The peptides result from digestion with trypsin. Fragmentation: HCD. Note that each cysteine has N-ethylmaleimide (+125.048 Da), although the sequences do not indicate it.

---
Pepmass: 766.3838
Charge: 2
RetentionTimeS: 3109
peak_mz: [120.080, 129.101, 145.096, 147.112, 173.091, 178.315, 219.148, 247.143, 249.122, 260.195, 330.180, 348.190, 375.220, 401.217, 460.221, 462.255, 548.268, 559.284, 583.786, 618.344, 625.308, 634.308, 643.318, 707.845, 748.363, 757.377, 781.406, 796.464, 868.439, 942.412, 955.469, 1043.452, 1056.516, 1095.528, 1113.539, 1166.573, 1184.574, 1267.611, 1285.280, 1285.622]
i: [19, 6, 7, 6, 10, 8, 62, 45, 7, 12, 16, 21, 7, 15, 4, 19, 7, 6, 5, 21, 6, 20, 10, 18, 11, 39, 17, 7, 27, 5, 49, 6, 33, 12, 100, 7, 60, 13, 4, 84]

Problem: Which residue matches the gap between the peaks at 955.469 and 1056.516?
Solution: The difference is 101.047, which corresponds to threonine (T), residue mass 101.048.

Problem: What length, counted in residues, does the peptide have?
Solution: The peptide has 15 residues.

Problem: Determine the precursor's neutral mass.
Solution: Neutral mass: 1530.753 Da; formula: (m/z − 1.00728) × 2.

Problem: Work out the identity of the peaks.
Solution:
120.080,immonium F
129.101,y1-H2O
145.096,internal-TA-CO
147.112,y1
173.091,internal-TA
219.148,a2
247.143,b2
249.122,internal-FT
260.195,y2
330.180,b3-H2O
348.190,b3
375.220,y3
401.217,b4-H2O
462.255,y4
548.268,y11-H2O 2+
559.284,b6-H2O
583.786,y12-H2O 2+
618.344,y6
634.308,y13-H2O 2+
643.318,y13 2+
707.845,y14-H2O 2+
757.377,prec-H2O 2+
781.406,y7
868.439,y8
955.469,y9
1056.516,y10
1095.528,y11-H2O
1113.539,y11
1166.573,y12-H2O
1184.574,y12
1267.611,y13-H2O
1285.622,y13

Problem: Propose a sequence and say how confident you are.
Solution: VFTAGTSSYGVSDLK (secure, 99%)